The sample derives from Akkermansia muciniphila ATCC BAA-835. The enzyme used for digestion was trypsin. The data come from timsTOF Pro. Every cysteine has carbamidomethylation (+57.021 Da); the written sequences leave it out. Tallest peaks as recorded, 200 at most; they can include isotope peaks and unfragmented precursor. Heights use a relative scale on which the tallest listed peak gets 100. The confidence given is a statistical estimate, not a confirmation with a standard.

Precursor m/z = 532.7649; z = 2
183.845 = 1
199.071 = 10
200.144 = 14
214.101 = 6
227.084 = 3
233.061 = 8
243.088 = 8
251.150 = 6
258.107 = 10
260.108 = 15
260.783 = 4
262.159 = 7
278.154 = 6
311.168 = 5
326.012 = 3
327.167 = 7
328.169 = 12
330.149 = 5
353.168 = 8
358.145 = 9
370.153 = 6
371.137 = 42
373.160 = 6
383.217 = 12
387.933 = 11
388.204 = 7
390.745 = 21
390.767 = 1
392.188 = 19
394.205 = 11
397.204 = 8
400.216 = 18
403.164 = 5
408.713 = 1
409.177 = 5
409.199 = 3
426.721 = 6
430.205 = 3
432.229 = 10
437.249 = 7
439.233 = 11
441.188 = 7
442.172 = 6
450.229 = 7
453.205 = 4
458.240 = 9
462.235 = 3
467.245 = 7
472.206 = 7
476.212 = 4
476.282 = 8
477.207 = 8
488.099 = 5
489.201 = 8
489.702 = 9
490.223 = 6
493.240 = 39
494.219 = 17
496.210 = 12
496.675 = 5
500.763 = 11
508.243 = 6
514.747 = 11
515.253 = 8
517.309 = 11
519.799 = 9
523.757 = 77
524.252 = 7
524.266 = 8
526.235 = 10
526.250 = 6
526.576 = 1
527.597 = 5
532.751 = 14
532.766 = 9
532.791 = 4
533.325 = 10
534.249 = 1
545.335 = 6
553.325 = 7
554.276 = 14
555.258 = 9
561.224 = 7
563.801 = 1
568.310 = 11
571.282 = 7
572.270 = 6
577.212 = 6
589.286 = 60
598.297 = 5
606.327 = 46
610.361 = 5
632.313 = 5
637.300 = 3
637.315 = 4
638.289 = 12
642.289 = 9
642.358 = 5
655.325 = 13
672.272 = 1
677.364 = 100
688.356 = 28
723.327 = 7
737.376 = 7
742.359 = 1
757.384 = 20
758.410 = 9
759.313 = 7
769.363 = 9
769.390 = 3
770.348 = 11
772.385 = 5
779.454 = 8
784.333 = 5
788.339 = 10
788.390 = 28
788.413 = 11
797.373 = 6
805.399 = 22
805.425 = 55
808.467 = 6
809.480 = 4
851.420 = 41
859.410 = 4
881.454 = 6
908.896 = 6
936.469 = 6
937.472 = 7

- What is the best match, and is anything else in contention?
  QMQALTNMK - high

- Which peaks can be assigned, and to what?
  b2+ 260.108, y2+ 278.154, b3-H2O+ 370.153, b3-NH3+ 371.137, y7-H2O++ 394.205, b4-H2O+ 441.188, b4-NH3+ 442.172, y4-NH3+ 476.212, y4+ 493.240, prec-H2O++ 523.757, prec++ 532.766, b5-H2O+ 554.276, b5-NH3+ 555.258, y5+ 606.327, b6-H2O+ 655.325, y6+ 677.364, b7-H2O+ 769.363, b7-NH3+ 770.348, y7-NH3+ 788.390, y7+ 805.425, y8+ 936.469